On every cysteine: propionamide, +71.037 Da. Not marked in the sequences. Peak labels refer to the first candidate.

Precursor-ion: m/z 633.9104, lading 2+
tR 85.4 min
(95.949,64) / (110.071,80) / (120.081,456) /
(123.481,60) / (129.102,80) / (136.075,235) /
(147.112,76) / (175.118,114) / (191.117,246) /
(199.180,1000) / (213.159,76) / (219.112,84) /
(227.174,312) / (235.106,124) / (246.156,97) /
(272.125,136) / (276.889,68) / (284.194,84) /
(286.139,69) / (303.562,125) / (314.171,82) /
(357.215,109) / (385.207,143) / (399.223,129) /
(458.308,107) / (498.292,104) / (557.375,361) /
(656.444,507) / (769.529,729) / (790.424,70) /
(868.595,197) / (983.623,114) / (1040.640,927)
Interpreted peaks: y(1) +R = 175.118, y(2) +A = 246.156, y(4) +VL = 458.308, y(5) +V = 557.375, y(6) +V = 656.444, y(7) +L = 769.529, y(8) +V = 868.595, y(9) +N[+0.9840] = 983.623, y(10) +G = 1040.640, b(2) +LL = 227.174, b(3) +G = 284.194, b(4) +N[+0.9840] = 399.223, b(5) +V = 498.292, a(2) = 199.180, internal VL = 213.159, internal GN[+0.9840]V = 272.125, internal LGN[+0.9840] = 286.139, internal LGN[+0.9840]V = 385.207
Suggested sequence: LLGN[+0.9840]VLVVVLAR
Confidence: 99%
Error: -0.7 ppm | Explained intensity: 73% | Bonds covered: 9 of 11

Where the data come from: Sample source (organism): Bos taurus. Sample details: strain: German Holstein; material: kidney cortex and medulla; medium: total mixed ration, 15% crude protein. Digestion was done with trypsin. Acquisition was done on Q Exactive HF.